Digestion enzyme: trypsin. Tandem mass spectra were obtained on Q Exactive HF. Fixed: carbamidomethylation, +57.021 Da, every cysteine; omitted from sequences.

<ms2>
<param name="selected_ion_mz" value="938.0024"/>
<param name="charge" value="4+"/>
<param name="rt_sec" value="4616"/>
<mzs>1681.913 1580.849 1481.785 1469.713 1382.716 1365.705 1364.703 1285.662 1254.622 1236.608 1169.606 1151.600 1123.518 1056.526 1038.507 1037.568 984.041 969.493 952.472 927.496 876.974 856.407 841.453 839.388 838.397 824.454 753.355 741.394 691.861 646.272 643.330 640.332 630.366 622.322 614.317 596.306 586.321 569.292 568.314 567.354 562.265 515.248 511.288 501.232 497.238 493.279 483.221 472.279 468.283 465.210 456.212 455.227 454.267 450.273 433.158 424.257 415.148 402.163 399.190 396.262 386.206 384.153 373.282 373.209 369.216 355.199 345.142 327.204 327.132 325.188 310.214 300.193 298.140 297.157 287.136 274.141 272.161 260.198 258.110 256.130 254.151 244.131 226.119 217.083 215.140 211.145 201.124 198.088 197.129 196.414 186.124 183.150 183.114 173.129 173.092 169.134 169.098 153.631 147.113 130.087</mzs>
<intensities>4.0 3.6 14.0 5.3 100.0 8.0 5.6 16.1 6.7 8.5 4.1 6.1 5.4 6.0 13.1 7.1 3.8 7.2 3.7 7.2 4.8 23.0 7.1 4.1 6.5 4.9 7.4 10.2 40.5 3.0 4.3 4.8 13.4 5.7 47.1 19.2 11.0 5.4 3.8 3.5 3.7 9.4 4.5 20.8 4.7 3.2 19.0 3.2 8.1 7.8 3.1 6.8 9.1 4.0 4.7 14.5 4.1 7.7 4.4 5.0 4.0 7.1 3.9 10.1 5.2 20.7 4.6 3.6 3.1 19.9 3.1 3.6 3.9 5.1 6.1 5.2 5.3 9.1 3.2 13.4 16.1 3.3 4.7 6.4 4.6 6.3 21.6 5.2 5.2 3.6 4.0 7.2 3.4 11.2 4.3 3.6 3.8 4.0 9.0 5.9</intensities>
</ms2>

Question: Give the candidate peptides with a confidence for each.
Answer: VGSAADIPINVSETDLSLLTATVVPPSGREEPCLLK
Confidence: confident, 99%

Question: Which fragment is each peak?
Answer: y1 at 147.113, y2 at 260.198, y3 at 373.282, y5 at 630.366, y11 at 1285.662, y11²⁺ at 643.330, y12 at 1382.716, y12²⁺ at 691.861, y13 at 1481.785, y13²⁺ at 741.394, y14 at 1580.849, y15 at 1681.913, y15²⁺ at 841.453, y16²⁺ at 876.974, y17²⁺ at 927.496, y18²⁺ at 984.041, b3 at 244.131, b5 at 386.206, b6 at 501.232, b7 at 614.317, b9 at 824.454, b11 at 1037.568, b15 at 1469.713, y1-NH3 at 130.087, y12-H2O at 1364.703, b3-H2O at 226.119, b4-H2O at 297.157, b6-H2O at 483.221, b7-H2O at 596.306, b13-NH3 at 1236.608, a7 at 586.321, int VP-CO at 169.134, int TA at 173.092, int LS-CO at 173.129, int LS-H2O at 183.114, int IP-CO at 183.150, int VP at 197.129, int LS at 201.124, int IP at 211.145, int LT at 215.140, int SE at 217.083, int ATV-H2O at 254.151, int TAT-H2O at 256.130, int AAD at 258.110, int ATV at 272.161, int TAT at 274.141, int GSAA at 287.136, int TVV at 300.193, int PIN at 325.188, int INV at 327.204, int SAAD at 345.142, int TATV at 373.209, int PINV at 424.257, int SETD at 433.158, int PINVS at 511.288, int PINVSE at 640.332, y12-H2O iso1 at 1365.705